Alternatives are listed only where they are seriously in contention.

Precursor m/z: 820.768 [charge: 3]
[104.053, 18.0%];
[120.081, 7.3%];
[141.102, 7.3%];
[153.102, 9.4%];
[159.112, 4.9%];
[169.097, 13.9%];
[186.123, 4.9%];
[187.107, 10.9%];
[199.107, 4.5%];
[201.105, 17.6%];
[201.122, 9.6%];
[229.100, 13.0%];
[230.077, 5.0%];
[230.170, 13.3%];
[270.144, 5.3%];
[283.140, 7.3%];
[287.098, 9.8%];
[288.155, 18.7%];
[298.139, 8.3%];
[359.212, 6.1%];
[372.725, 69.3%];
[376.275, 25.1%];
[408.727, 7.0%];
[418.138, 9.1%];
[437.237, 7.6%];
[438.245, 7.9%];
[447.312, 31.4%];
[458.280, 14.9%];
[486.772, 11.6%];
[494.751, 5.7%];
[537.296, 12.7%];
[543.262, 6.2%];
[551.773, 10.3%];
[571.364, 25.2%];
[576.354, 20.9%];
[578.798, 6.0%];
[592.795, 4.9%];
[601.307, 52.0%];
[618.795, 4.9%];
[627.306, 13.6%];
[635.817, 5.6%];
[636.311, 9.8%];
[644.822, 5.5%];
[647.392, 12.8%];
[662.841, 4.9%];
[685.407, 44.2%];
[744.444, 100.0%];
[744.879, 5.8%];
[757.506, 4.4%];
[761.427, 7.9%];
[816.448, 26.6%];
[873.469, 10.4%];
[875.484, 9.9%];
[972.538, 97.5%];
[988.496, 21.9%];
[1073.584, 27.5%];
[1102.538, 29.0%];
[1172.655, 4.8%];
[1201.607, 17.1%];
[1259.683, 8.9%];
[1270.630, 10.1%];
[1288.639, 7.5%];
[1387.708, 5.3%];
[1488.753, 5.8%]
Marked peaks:
376.28,y1 +K(+229.16)
447.31,y2 +A
576.35,y3 +E
647.39,y4 +A
744.44,y5 +P
372.73,y5++
875.48,y6 +M
438.25,y6++
972.54,y7 +P
486.77,y7++
1073.58,y8 +T
537.30,y8++
1172.66,y9 +V
1259.68,y10 +S
359.21,b1 +(+229.16)-E
458.28,b2 +V
571.36,b3 +L
685.41,b4 +N
816.45,b5 +M
873.47,b6 +G
988.50,b7 +D
1102.54,b8 +N
1201.61,b9 +V
1288.64,b10 +S
1387.71,b11 +V
1488.75,b12 +T
1270.63,b10-H2O
141.10,internal-PA-CO
159.11,internal-VS-CO
169.10,internal-PA
187.11,internal-VS
199.11,internal-TP
201.11,internal-PM-CO
201.12,internal-VT
229.10,internal-PM
230.08,internal-DN
270.14,internal-SVT-H2O
287.10,internal-GDN
288.16,internal-SVT
298.14,internal-PAE
418.14,internal-NMGD
104.05,imm M
230.17,tag ion
Interpretation: (+229.16)-EVLNMGDNVSVTPMPAEAK(+229.16) (almost certain, 99%)
Molecular formula: C100[13C]8H180N24[15N]2O34S2
Calculated mass: 2459.2806 Da
Matched intensity: 81%
Backbone bonds with an ion: 18 of 18
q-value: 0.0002
Protein's organism: Oceanidesulfovibrio marinus
Precursor neutral mass: 2459.282 Da

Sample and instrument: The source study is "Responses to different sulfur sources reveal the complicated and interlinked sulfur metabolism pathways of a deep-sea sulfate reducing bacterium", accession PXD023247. This sample is of Oceanidesulfovibrio marinus origin. A sulfate-reducing bacterium isolated from deep-sea cold seep sediment was grown in sulfate-reducing medium with different added sulfur sources (sulfate, thiosulfate, sulfite, sulfide) or incubated in situ at a cold seep versus the laboratory, and its proteome was compared by TMT-labelled quantitative proteomics. The runs are high-pH reverse-phase fractions of a pooled TMT-labelled peptide mixture. Recorded for this sample: run type: fraction series; strain: CS1; material: cells. Enzymatic digestion was performed using trypsin. The mass spectrometer used was Q Exactive Plus, with HCD as the fragmentation method.